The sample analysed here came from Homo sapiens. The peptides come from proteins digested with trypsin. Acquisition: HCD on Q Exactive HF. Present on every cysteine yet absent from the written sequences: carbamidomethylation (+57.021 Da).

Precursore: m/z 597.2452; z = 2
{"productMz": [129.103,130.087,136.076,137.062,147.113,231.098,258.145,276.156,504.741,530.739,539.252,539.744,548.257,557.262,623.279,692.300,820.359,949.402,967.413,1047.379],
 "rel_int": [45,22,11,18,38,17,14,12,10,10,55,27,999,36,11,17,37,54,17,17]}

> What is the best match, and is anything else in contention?
SSYRES[Phospho]QEK [high, 95%]

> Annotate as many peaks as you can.
y1-H2O (129.103); y1-NH3 (130.087); imm Y (136.076); y1 (147.113); y2-H2O (258.145); y2 (276.156); y8-H3PO4 2+ (504.741); parent-H3PO4 2+ (548.257); b5 (623.279); b6-H3PO4 (692.300); b7-H3PO4 (820.359); b8-H3PO4 (949.402); b8 (1047.379)